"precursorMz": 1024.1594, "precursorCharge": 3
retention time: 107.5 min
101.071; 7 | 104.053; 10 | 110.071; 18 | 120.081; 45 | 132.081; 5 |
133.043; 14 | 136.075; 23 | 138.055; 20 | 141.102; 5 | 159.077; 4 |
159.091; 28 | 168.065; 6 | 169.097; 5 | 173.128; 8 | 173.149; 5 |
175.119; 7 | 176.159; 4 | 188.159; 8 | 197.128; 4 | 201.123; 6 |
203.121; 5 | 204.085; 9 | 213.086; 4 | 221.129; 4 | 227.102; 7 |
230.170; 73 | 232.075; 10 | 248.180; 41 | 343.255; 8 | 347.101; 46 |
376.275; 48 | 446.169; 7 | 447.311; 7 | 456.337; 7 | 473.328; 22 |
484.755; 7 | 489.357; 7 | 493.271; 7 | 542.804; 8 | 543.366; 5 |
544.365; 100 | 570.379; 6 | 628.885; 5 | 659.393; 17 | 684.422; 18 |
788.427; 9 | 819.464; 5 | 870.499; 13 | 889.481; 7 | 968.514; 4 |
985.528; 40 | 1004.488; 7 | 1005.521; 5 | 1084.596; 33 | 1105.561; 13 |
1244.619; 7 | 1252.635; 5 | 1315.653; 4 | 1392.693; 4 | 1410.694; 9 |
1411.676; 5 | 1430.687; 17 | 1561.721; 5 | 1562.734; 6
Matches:
1) (tmt)-LLNNWDVC(cam)ADMVGTFTDTEDPAK(tmt)	fairly high, 90%
Mods: a TMT 6/10/11-plex tag on the N-terminus, carbamidomethylation on C8 and a TMT 6/10/11-plex tag on K23
Molecular formula: C128[13C]8H210N30[15N]2O44S2
Calculated mass: 3069.4829 Da
Share of listed intensity explained: 71%
Bond coverage: 20 of 22
Protein match: Retinol-binding protein 4 (RBP4, P18902)
Position in protein: 63-85
Taxon: Bos taurus
Precursor neutral mass: 3069.456 Da
Stretches of unproven order: G13-T14, T16-D17
Annotated peaks: 544.365 -> y3, 230.170 -> whole tag, 376.275 -> y1, 347.101 -> int. C(cam)AD, 120.081 -> Imm-F, 985.528 -> b6, 1084.596 -> b7, 159.091 -> Imm-W, 684.422 -> b4, 659.393 -> y4, 1430.687 -> b10, 133.043 -> Imm-C(cam), 1105.561 -> y8, 870.499 -> b5, 232.075 -> int. C(cam)A, 104.053 -> Imm-M, 788.427 -> y5, 1410.694 -> y11, 343.255 -> b1, 447.311 -> y2, 889.481 -> y6, 1244.619 -> b8, 456.337 -> b2, 446.169 -> int. DVC(cam)A, 570.379 -> b3, 1562.734 -> b11 13C, 1561.721 -> b11, 169.097 -> int. PA, 1252.635 -> y9, 141.102 -> int. PA-CO, 1392.693 -> y11-H2O, 968.514 -> b6-NH3, 213.086 -> int. DP, 1315.653 -> b9, 159.077 -> int. GT

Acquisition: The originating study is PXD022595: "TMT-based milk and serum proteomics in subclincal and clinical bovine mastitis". In terms of species, the sample is from Bos taurus. Naturally occurring bovine mastitis was studied by quantifying milk and serum proteome changes in healthy cows, cows with subclinical mastitis and cows with clinical mastitis. Samples from individual cows were TMT sixplex labelled together with a pooled internal standard and analysed by shotgun LC-MS/MS; these runs are the serum sets. Conditions of this sample: material: serum. Digested with trypsin. Mass spectrometer used: Q Exactive.